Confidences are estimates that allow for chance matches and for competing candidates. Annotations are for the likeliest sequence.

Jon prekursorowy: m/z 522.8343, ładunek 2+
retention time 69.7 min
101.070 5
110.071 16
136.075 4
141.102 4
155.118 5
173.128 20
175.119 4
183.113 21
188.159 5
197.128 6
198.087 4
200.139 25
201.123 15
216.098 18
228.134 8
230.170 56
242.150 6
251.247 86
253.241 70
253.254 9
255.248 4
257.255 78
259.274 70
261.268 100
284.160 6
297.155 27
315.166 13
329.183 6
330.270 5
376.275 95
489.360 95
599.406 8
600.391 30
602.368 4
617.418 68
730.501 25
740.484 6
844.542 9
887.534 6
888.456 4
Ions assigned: y1 +K[+229.1629] (376.275), y2 +I (489.360), y3 +Q (617.418), y4 +L (730.501), y5 +N (844.542), b2 +VT (201.123), b3 +N (315.166), y3-H2O (599.406), y3-NH3 (600.391), b2-H2O (183.113), b3-H2O (297.155), a2 (173.128), int TNL (329.183), Q immonium (101.070), whole tag (230.170)
Proposed peptides:
  VTNLQIK[+229.1629] (high)
Modifications: a TMT 6/10/11-plex tag on K7
Theoretical neutral mass: 1043.6542 Da
Mass error: -0.1 ppm
Matched intensity: 47%
Bonds covered: 5 of 6
Organism: Mytilus galloprovincialis
Stretches of unproven order: V1-T2

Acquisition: In terms of species, the sample is from Mytilus galloprovincialis. Conditions of this sample: run type: fraction series; material: gills; mixed conditions: control, solvent control (acetone) and TDCPP 10 µg/L at 7 and 28 days; extract: high pH reversed-phase peptide fraction; fraction: fraction 5. Enzyme used for proteolysis: trypsin. Acquisition was done on LTQ Orbitrap Elite.